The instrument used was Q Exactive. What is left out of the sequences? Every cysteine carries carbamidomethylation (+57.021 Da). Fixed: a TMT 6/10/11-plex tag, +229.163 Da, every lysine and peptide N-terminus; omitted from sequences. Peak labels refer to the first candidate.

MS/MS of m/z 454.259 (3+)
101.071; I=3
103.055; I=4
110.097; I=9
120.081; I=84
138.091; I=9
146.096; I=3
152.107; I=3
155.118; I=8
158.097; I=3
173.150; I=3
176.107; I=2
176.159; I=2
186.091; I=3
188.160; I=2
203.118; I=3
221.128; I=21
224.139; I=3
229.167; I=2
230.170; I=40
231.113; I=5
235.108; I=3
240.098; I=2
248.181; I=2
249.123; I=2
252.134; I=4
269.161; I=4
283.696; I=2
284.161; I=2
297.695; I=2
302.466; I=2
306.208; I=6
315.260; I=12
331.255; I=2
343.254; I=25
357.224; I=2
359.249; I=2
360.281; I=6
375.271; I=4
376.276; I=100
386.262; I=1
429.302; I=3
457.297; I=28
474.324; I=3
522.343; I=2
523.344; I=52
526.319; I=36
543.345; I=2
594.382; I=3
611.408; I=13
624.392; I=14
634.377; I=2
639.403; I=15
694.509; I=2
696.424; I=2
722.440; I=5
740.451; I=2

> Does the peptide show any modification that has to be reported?
Yes. Modification list: phosphorylation on S3.

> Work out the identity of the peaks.
376.276 y1
523.344 y2
624.392 y3
343.254 b1
457.297 b2
359.249 y1-NH3
526.319 b3-H3PO4
639.403 b4-H3PO4
740.451 b5-H3PO4
315.260 a1
429.302 a2
221.128 internal TF-CO
231.113 internal TF-H2O
249.123 internal TF
120.081 imm F
230.170 intact tag

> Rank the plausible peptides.
INS(ph)LTFK
Probability: 99%

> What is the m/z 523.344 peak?
Peak m/z 523.344 -> y2: the last 2 residues (FK), charge 1+.

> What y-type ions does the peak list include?
y1, y2 and y3.

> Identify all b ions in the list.
b1 and b2.

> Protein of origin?
Dedicator of cytokinesis protein 6 (DOCK6, Q96HP0), residues 1306 to 1312.